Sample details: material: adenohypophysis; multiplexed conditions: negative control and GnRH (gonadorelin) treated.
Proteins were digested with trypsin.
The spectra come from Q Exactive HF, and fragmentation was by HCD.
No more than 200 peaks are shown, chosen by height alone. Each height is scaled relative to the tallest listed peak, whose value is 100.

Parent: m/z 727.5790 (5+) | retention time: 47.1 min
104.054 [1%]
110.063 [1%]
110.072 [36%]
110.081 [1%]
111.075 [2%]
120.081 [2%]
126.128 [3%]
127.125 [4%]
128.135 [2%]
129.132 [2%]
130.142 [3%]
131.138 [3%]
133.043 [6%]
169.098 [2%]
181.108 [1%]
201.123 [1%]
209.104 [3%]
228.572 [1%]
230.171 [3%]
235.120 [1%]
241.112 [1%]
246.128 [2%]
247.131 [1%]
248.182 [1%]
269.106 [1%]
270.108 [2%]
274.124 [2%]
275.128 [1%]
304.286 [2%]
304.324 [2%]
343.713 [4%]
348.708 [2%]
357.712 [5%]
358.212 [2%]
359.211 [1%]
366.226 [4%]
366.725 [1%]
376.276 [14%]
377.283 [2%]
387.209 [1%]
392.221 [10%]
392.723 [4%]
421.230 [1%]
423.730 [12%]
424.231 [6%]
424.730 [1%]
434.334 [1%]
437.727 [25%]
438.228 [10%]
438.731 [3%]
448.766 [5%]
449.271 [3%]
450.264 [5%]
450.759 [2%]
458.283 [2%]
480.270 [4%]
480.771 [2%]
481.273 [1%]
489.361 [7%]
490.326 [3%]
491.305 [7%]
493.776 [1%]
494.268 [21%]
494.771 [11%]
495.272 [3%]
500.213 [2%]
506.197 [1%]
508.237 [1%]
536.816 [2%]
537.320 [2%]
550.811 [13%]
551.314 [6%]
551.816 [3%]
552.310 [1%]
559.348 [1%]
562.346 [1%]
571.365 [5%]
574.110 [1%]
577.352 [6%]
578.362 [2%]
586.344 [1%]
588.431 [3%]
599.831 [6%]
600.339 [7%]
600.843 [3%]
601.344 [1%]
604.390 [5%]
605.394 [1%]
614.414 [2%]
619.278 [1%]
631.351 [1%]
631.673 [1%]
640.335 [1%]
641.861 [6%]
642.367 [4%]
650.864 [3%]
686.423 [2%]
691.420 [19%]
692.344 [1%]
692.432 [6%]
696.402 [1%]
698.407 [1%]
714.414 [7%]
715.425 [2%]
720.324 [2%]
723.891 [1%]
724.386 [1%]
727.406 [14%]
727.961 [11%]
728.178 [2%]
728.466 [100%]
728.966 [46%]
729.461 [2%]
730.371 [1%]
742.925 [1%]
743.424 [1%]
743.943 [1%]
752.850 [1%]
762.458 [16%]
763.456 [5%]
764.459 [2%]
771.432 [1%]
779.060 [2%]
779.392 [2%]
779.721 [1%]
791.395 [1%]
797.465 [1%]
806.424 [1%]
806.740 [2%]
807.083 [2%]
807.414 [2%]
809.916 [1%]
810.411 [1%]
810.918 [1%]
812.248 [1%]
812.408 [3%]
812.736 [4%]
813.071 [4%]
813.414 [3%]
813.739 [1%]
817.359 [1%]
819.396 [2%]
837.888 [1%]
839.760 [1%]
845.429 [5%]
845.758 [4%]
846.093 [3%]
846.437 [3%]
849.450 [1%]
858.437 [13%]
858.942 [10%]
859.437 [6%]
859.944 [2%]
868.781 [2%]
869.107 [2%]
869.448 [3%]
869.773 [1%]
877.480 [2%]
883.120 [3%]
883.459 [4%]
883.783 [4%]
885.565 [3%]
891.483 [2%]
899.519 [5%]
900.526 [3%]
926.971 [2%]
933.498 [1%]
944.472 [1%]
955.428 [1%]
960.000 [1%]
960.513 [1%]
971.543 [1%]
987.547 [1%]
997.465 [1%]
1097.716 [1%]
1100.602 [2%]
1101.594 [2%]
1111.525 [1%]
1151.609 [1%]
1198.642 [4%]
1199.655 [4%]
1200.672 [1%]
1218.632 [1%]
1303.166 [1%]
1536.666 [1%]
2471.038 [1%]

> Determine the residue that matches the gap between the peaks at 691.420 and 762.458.
The gap amounts to 71.038; the matching residue is alanine (A) at residue mass 71.037.

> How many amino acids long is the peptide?
28 amino acid residues.

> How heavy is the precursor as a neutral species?
3632.859 Da, from (m/z − 1.00728) × 5.

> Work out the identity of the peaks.
104.054 imm. M, 110.072 imm. H, 111.075 imm. H M+1, 120.081 imm. F, 126.128 reporter ion, 127.125 reporter ion, 128.135 reporter ion, 129.132 reporter ion, 130.142 reporter ion, 131.138 reporter ion, 133.043 imm. C(cam), 169.098 internal PA, 181.108 internal HA-CO, 201.123 internal LS, 209.104 internal HA, 230.171 cleaved tag, 235.120 internal HP, 241.112 internal MH-CO, 246.128 internal C[+57.0215]L-CO, 247.131 internal HH-CO, 269.106 internal MH, 270.108 internal PGD, 274.124 internal C[+57.0215]L, 275.128 internal HH, 348.708 b4-H2O 2+, 357.712 b4 2+, 358.212 b4 2+ M+1, 376.276 y1, 377.283 y1 M+1, 387.209 internal C[+57.0215]LL, 437.727 b5 2+, 438.228 b5 2+ M+1, 438.731 b5 2+ M+2, 450.264 y6 2+, 490.326 b2, 491.305 y2, 494.268 b6 2+, 494.771 b6 2+ M+1, 495.272 b6 2+ M+2, 506.197 internal AC[+57.0215]HH, 508.237 internal PAMHA, 550.811 b7 2+, 551.314 b7 2+ M+1, 551.816 b7 2+ M+2, 559.348 b3-H2O, 577.352 b3, 599.831 y9 2+, 600.339 b8 2+, 600.843 b8 2+ M+1, 601.344 b8 2+ M+2, 604.390 y3, 605.394 y3 M+1, 640.335 b14 3+, 641.861 b9-H2O 2+, 642.367 b9-H2O 2+ M+1, 650.864 b9 2+, 686.423 a4, 691.420 y4, 696.402 b4-H2O, 698.407 b10-H2O 2+, 714.414 b4, 723.891 y11 2+, 742.925 b11 2+, 743.424 b11 2+ M+1, 762.458 y5, 763.456 y5 M+1, 764.459 y5 M+2, 779.060 b18 3+, 779.392 b18 3+ M+1, 779.721 b18 3+ M+2, 809.916 y13 2+, 810.411 y13 2+ M+1, 810.918 y13 2+ M+2, 812.408 y20 3+, 812.736 y20 3+ M+1, 813.071 y20 3+ M+2, 845.429 y21 3+, 845.758 y21 3+ M+1, 846.093 y21 3+ M+2, 858.437 y14 2+, 858.942 y14 2+ M+1, 859.437 y14 2+ M+2, 859.944 y14 2+ M+3, 868.781 b21 3+, 883.120 y22 3+, 883.459 y22 3+ M+1, 891.483 b13 2+, 899.519 y6, 900.526 y6 M+1, 926.971 y15 2+, 960.000 b14 2+, 987.547 b6, 1100.602 b7, 1101.594 y8, 1198.642 y9, 1199.655 y9 M+1, 1218.632 b19 2+

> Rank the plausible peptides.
{"[+229.1629]-FLSHC[+57.0215]LLVTLAC[+57.0215]HHPGDFTPAMHASLDK[+229.1629]": "high, 99%"}